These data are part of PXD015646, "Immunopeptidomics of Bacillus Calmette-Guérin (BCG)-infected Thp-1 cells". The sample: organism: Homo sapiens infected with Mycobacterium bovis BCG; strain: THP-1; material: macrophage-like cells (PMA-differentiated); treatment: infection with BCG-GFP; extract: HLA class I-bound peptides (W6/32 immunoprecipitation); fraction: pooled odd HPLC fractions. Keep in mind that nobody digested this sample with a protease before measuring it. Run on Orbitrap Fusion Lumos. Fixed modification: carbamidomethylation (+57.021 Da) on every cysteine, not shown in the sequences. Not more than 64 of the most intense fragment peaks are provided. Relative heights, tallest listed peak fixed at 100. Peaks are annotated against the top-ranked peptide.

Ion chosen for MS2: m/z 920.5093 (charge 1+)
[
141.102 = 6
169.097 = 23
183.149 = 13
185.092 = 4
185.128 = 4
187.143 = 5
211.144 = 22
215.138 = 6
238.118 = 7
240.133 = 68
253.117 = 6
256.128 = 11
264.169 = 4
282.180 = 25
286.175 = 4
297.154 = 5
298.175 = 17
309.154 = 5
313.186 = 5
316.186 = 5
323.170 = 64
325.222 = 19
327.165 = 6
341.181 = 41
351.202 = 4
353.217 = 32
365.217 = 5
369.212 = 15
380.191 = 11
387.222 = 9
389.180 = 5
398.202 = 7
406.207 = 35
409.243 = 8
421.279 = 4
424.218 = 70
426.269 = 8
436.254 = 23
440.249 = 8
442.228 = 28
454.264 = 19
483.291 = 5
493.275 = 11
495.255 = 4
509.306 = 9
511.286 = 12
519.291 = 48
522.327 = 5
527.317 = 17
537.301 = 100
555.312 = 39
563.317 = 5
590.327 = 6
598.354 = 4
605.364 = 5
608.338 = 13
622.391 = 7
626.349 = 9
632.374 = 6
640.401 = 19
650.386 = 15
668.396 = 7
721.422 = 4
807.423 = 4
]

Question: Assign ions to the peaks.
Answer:
ion	m/z
y2+	253.117
y8+	807.423
b2+	211.144
b3+	282.180
b4+	353.217
b5+	454.264
b6+	555.312
b7+	668.396
b5-H2O+	436.254
b6-H2O+	537.301
b7-H2O+	650.386
b8-H2O+	721.422
a2+	183.149
a4+	325.222
a5+	426.269
a6+	527.317
a7+	640.401
internal-PAA	240.133
internal-TIA	286.175
internal-TTI-H2O	298.175
internal-TTI	316.186
internal-PAAT	341.181
internal-ATTI	387.222
internal-PAATT	442.228

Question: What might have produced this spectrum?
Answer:
#1 IPAATTIAY [firm, 99%]

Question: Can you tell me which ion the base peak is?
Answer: It is b6-H2O+ at m/z 537.301: the first 6 residues (IPAATT), charge 1+ after loss of water.